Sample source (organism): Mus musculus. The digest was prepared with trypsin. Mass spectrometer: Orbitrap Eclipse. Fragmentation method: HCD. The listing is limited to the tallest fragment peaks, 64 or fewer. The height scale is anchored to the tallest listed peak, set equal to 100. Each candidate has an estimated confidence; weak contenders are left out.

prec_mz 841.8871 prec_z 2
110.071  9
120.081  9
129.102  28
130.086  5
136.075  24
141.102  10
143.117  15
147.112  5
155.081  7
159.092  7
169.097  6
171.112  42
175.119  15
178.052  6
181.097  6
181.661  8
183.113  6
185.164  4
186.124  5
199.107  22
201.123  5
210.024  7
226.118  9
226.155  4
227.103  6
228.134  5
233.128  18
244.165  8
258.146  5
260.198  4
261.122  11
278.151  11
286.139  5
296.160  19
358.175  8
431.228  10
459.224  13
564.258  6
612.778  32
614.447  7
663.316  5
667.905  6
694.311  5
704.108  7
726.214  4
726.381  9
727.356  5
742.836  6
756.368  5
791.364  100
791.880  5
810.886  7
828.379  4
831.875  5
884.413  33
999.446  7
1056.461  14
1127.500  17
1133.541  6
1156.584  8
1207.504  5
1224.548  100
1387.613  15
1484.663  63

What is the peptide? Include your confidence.
TPPYPAGDYC(+57.02)LLC(+57.02)R
Certainty: 99%

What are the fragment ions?
1224.548 (y10), 791.364 (y13++), 1484.663 (y12), 171.112 (a2), 884.413 (y6), 612.778 (y10++), 136.075 (Y immonium), 199.107 (b2), 296.160 (b3), 233.128 (internal PY-CO), 1127.500 (y9), 1387.613 (y11), 175.119 (y1), 1056.461 (y8), 459.224 (b4), 261.122 (internal PY), 278.151 (b3-H2O), 141.102 (internal PA-CO), 431.228 (a4), 226.118 (internal PAG), 358.175 (internal PPY), 999.446 (y7), 564.258 (y9++), 169.097 (internal PA), 742.836 (y12++), 181.097 (b2-H2O), 694.311 (y11++)